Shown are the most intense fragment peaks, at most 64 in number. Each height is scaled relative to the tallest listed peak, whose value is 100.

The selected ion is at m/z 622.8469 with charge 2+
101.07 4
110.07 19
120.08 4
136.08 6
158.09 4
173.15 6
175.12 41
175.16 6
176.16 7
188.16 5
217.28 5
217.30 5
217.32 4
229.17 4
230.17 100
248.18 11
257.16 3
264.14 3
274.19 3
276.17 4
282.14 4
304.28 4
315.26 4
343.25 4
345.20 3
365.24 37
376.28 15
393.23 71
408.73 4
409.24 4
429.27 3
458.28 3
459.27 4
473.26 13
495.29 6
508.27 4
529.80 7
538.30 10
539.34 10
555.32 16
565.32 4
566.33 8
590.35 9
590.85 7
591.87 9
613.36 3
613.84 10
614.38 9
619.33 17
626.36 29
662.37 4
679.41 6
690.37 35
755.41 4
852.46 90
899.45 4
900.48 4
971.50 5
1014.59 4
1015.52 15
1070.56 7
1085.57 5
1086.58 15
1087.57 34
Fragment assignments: 230.17 (tag ion); 852.46 (y8); 393.23 (b1); 175.12 (y1); 365.24 (a1); 690.37 (b4); 626.36 (y6); 619.33 (b3); 555.32 (y5); 613.84 (prec-H2O++); 538.30 (y5-NH3); 136.08 (Imm-Y); 971.50 (b7); 662.37 (a4); 158.09 (y1-NH3); 282.14 (internal PPS); 257.16 (y2-NH3); 274.19 (y2); 264.14 (internal PPS-H2O)
Best match: (+229.16)-YPEAPPSVR
Confidence: confident, 99%
Runners-up: none
Elemental formula: C54[13C]4H90N13[15N]O16
Error: +2.3 ppm
Residues the ladder does not order: P2-E3, P5-S7

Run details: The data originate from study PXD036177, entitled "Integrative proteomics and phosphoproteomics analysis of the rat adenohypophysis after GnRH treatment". Species: Rattus norvegicus. The sample: material: adenohypophysis; multiplexed conditions: negative control and GnRH (gonadorelin) treated. Digest: trypsin. Mass spectrometer: Q Exactive HF. Fragmentation method: HCD.